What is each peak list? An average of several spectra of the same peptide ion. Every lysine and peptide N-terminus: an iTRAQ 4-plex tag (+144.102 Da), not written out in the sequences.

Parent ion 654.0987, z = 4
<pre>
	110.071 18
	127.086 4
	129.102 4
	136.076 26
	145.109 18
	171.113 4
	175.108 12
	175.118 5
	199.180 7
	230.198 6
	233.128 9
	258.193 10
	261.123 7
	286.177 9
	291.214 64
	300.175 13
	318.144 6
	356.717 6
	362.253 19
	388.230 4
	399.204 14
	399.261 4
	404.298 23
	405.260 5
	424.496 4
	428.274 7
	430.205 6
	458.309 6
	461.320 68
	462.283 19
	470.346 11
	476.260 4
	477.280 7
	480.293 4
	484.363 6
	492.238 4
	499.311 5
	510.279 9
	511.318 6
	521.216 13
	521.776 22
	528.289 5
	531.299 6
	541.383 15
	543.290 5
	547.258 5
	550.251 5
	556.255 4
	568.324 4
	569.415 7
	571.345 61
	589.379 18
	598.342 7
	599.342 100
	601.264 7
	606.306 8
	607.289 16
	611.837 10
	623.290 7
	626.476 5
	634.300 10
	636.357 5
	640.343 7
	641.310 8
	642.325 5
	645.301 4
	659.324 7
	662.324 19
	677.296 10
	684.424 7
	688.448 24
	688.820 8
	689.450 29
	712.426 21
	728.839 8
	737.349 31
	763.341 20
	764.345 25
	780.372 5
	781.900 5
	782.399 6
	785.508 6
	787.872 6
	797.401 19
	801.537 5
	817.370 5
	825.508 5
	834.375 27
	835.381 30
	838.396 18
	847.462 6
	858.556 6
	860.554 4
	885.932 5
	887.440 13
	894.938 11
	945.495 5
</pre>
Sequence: LFGHLILTTPYGIMDHEEARR
Reliability: 99%
Mods: only the fixed ones; Theoretical neutral mass: 2612.3655 Da; Bonds covered: 14 of 20
Peak labels: 599.342 [b4], 571.345 [a4], 737.349 [y12++], 136.076 [Imm-Y], 712.426 [b5], 797.401 [y6], 462.283 [b3], 145.109 [whole tag], 110.071 [Imm-H], 838.396 [y14++], 607.289 [y10++], 399.204 [y6++], 300.175 [b4++], 894.938 [y15++], 258.193 [b1], 677.296 [internal PYGIMD], 688.820 [y11++], 728.839 [y12-NH3++], 684.424 [a5], 787.872 [y13++], 511.318 [b8-H2O++], 531.299 [y4], 356.717 [b5++], 318.144 [internal PYG], 230.198 [a1], 405.260 [b2], 175.118 [y1], 885.932 [y15-H2O++], 825.508 [b6], 780.372 [y6-NH3], 642.325 [y5-H2O]

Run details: The sample comes from Plasmodium falciparum. Fragmented using HCD.